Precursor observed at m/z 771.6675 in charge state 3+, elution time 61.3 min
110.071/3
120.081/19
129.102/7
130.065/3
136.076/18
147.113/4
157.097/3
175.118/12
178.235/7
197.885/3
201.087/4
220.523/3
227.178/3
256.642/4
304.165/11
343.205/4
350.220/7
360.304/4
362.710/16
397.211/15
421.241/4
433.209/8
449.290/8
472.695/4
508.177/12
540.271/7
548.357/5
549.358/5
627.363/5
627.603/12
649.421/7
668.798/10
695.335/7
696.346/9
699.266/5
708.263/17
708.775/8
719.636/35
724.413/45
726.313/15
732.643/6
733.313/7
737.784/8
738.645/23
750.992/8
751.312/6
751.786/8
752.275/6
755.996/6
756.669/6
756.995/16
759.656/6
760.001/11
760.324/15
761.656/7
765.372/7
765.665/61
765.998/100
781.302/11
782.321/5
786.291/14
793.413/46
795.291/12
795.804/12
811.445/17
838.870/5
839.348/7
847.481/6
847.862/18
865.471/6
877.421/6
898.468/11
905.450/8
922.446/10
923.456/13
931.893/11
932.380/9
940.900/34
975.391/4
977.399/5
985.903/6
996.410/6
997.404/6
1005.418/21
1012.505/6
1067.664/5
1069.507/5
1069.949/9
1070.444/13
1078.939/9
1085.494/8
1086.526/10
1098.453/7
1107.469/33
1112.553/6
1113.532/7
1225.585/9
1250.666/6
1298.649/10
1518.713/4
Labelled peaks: y1 = 175.118, y3 = 343.205, y6 = 627.363, y7 = 724.413, y7²⁺ = 362.710, y8 = 811.445, y9 = 898.468, y10 = 1012.505, y14 = 1298.649, y15²⁺ = 726.313, y17²⁺ = 847.862, y18²⁺ = 940.900, y19²⁺ = 1005.418, y20²⁺ = 1078.939, y20³⁺ = 719.636, y21²⁺ = 1107.469, y21³⁺ = 738.645, b2 = 157.097, b3 = 304.165, b4 = 433.209, y16-NH3²⁺ = 782.321, y17-NH3²⁺ = 839.348, y18-H2O²⁺ = 931.893, y18-NH3²⁺ = 932.380, y19-H2O²⁺ = 996.410, y20-H2O²⁺ = 1069.949, y20-NH3²⁺ = 1070.444, y21-H2O²⁺ = 1098.453, a2 = 129.102, precursor-H2O³⁺ = 765.665, precursor-NH3³⁺ = 765.998, imm(F) = 120.081
Possible identities:
1) VGFEWNEDGAGTNSSPGVQPAR plus a calcium ion in place of two protons (+37.947 Da), site not determined [good, 90%]

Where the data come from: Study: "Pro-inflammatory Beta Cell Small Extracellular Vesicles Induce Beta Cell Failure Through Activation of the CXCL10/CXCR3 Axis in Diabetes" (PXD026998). organism=Mus musculus. Peptides were generated by digestion with trypsin. Fragment spectra were generated by HCD and measured on Orbitrap Fusion Lumos.